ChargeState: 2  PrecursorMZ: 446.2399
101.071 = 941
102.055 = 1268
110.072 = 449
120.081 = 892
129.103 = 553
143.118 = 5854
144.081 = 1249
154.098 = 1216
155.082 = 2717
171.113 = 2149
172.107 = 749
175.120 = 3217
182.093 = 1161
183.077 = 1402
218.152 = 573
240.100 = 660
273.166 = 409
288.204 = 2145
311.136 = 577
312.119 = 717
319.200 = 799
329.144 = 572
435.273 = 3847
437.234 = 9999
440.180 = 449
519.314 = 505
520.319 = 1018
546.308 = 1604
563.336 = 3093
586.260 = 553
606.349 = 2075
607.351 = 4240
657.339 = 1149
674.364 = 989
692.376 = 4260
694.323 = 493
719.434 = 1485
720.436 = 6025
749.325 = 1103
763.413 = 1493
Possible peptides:
* QAEQFLR [very strong]
Formula: C39H62N12O12
Monoisotopic mass: 890.4610 Da
Cleavages seen: 6 of 6
From protein: Nitroreductase family protein (DVU_1220, Q72CR3)
Residues: 83-89
Taxon: Nitratidesulfovibrio vulgaris
Neutral mass: 890.465 Da
Identified fragments: 175.12 [y1] | 288.20 [y2] | 435.27 [y3] | 563.34 [y4] | 692.38 [y5] | 763.41 [y6] | 329.14 [b3] | 546.31 [y4-NH3] | 674.36 [y5-H2O] | 182.09 [b2-H2O] | 183.08 [b2-NH3] | 311.14 [b3-H2O] | 312.12 [b3-NH3] | 440.18 [b4-NH3] | 586.26 [b5-H2O] | 101.07 [a1] | 172.11 [a2] | 437.23 [precursor-H2O++] | 102.06 [immonium E] | 120.08 [immonium F]
Further peaks fit a co-eluting peptide: AVISSLTAK (2+, m/z 445.27): 171.11 [b2] | 218.15 [y2] | 319.20 [y3] | 519.31 [y5] | 606.35 [y6] | 719.43 [y7]

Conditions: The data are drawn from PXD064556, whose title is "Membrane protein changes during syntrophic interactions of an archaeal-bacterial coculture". The study covers Nitratidesulfovibrio vulgaris str. Hildenborough and Methanococcus maripaludis S2. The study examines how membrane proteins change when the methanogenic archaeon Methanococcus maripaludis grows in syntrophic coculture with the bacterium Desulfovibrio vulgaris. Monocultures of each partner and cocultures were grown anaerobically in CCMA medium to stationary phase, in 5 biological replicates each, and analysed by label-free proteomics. Recorded for this sample: material: whole cells; medium: CCMA medium, anaerobic, 37 °C; time: stationary phase. Protein cleavage by trypsin. For these measurements the instrument was Orbitrap Exploris 480 and fragmentation was done by HCD.